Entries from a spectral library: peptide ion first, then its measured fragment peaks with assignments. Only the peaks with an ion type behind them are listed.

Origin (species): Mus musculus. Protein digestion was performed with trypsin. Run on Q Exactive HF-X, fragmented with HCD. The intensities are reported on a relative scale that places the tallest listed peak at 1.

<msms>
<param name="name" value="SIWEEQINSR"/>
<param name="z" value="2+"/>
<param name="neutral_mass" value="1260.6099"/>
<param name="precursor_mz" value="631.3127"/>
<mz>87.056 159.092 173.129 201.124 359.166 376.195 489.283 746.379 875.421 1044.483 1061.500</mz>
<intensity>0.53 1.00 0.95 0.37 0.11 0.18 0.16 0.54 0.50 0.04 0.52</intensity>
<label>"immonium N" "immonium W" "a2" "b2" "y3-NH3" "y3" "y4" "y6" "y7" "y8-NH3" "y8"</label>
</msms>
Conf.: high

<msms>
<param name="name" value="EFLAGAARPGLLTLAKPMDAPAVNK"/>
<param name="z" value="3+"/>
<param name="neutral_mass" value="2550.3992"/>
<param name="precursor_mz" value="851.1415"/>
<mz>200.139 244.129 249.123 261.156 277.118 344.125 360.225 372.192 382.209 390.202 461.240 471.739 528.315 535.786 599.352 714.380 798.428 942.470 1046.092 1070.565 1081.618 1138.163 1141.603 1196.687 1297.729 1382.818 1410.811 1453.851 1481.851 1609.947</mz>
<intensity>0.15 0.08 0.35 0.29 0.41 0.05 0.06 0.11 0.03 0.16 0.05 0.07 0.23 0.07 0.22 0.11 0.05 1.00 0.15 0.13 0.16 0.09 0.09 0.08 0.10 0.05 0.11 0.07 0.26 0.07</intensity>
<label>"internal-AK" "y2-NH3" "a2" "y2" "b2" "internal-PMD" "y3" "b3-H2O" "internal-PAVN" "b3" "b4" "y9++" "y5" "y10++" "y6" "y7" "b8-H2O" "y9" "y21++" "y10" "y22++" "y23++" "y11" "b12" "b13" "a14" "b14" "a15" "b15" "b16"</label>
</msms>
Conf.: high